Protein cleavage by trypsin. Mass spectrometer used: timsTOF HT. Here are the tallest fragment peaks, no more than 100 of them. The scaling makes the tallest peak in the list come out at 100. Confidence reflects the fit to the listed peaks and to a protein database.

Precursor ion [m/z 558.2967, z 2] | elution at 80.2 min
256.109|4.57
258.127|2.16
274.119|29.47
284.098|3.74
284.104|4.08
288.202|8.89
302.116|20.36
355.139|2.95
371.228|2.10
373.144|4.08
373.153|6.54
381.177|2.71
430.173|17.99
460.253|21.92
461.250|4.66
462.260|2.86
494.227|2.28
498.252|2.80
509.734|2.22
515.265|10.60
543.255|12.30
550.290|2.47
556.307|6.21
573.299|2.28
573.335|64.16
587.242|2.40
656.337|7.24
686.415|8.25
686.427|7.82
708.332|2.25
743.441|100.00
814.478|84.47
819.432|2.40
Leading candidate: DWAGIIGDIR
Estimated confidence: almost certain
Not ruled out: nothing close
Elemental formula: C50H78N14O15 | Calculated monoisotopic mass: 1114.5771 Da | Bonds covered: 6 of 9 | From protein: Capsid and scaffold protein (A0A6M4B771) | Termini: one end was not made by the enzyme | Residues the ladder does not order: D1-W2, G7-D8, I9-R10
Explained peaks: 274.119 -> a2, 284.104 -> b2-H2O, 288.202 -> y2, 302.116 -> b2, 355.139 -> b3-H2O, 373.153 -> b3, 430.173 -> b4, 460.253 -> y4, 515.265 -> a5, 543.255 -> b5, 556.307 -> y5-NH3, 573.335 -> y5, 656.337 -> b6, 686.415 -> y6, 743.441 -> y7, 814.478 -> y8